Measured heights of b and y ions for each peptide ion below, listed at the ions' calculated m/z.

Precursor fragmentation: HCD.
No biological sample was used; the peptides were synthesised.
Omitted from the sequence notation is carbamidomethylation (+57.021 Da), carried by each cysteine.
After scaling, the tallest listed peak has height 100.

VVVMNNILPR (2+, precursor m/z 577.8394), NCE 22
175.119  5 <y1>
199.144  79 <b2>
272.172  61 <y2>
298.213  38 <b3>
363.716  2 <y6(2+)>
385.256  34 <y3>
429.237  11 <y7(2+)>
478.771  62 <y8(2+)>
498.340  8 <y4>
528.305  8 <y9(2+)>
543.296  4 <b5>
612.383  14 <y5>
657.339  4 <b6>
726.426  43 <y6>
770.423  12 <b7>
857.466  64 <y7>
883.507  13 <b8>
956.535  100 <y8>
980.560  1 <b9>
1055.603  3 <y9>

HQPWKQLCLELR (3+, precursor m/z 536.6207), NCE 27
175.119  3 <y1>
265.668  1 <y4(2+)>
266.125  56 <b2>
275.132  1 <b4(2+)>
288.203  16 <y2>
339.180  1 <b5(2+)>
345.684  3 <y5(2+)>
363.178  1 <b3>
402.226  2 <y6(2+)>
403.209  4 <b6(2+)>
417.246  5 <y3>
459.751  5 <b7(2+)>
466.255  2 <y7(2+)>
530.330  15 <y4>
539.766  2 <b8(2+)>
549.257  6 <b4>
596.308  1 <b9(2+)>
623.342  6 <y9(2+)>
660.830  3 <b10(2+)>
671.869  100 <y10(2+)>
677.352  6 <b5>
690.360  18 <y5>
717.372  1 <b11(2+)>
735.898  4 <y11(2+)>
803.444  14 <y6>
918.494  1 <b7>
931.503  9 <y7>
1059.598  6 <y8>
1245.677  1 <y9>

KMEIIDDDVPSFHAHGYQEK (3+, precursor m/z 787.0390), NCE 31
147.113  40 <y1>
260.143  14 <b2>
389.185  22 <b3>
404.214  14 <y3>
485.230  25 <y8(2+)>
502.269  22 <b4>
602.281  13 <y10(2+)>
615.353  12 <b5>
624.299  42 <y5>
650.807  100 <y11(2+)>
700.341  40 <y12(2+)>
730.380  11 <b6>
757.855  13 <y13(2+)>
761.358  59 <y6>
764.361  9 <b13(2+)>
815.368  15 <y14(2+)>
832.395  42 <y7>
872.882  19 <y15(2+)>
929.424  21 <y16(2+)>
960.434  48 <b8>
969.454  33 <y8>
978.451  12 <b17(2+)>
985.966  22 <y17(2+)>
1042.481  18 <b18(2+)>
1050.487  29 <y18(2+)>
1059.503  31 <b9>
1107.002  10 <b19(2+)>
1116.007  16 <y19(2+)>
1116.522  25 <y9>
1203.554  18 <y10>
1300.607  88 <y11>

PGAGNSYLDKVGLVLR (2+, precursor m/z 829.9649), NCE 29
155.081  18 <b2>
175.119  52 <y1>
226.119  21 <b3>
283.140  24 <b4>
288.203  16 <y2>
387.271  23 <y3>
397.183  34 <b5>
484.215  15 <b6>
500.355  9 <y4>
557.377  77 <y5>
588.361  7 <y10(2+)>
631.877  7 <y11(2+)>
647.278  15 <b7>
656.445  54 <y6>
688.898  15 <y12(2+)>
717.409  55 <y13(2+)>
752.928  67 <y14(2+)>
760.362  17 <b8>
781.438  89 <y15(2+)>
784.540  100 <y7>
875.389  57 <b9>
899.567  75 <y8>
1003.484  29 <b10>
1012.651  86 <y9>
1102.553  21 <b11>
1159.574  8 <b12>
1175.715  70 <y10>
1262.747  64 <y11>
1272.658  11 <b13>
1371.727  12 <b14>
1376.790  21 <y12>
1433.811  19 <y13>
1484.811  11 <b15>
1504.848  7 <y14>
1561.870  11 <y15>

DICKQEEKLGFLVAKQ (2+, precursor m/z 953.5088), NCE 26
147.076  36 <y1>
229.118  7 <b2>
275.171  33 <y2>
346.208  34 <y3>
389.149  16 <b3>
445.277  14 <y4>
558.361  13 <y5>
645.302  12 <b5>
731.374  10 <b12(2+)>
759.438  7 <y13(2+)>
762.451  14 <y7>
780.908  20 <b13(2+)>
816.427  20 <b14(2+)>
839.453  31 <y14(2+)>
875.535  8 <y8>
880.474  100 <b15(2+)>
895.995  28 <y15(2+)>
903.388  9 <b7>
1031.483  10 <b8>
1144.567  9 <b9>
1389.774  8 <y12>
1461.741  9 <b12>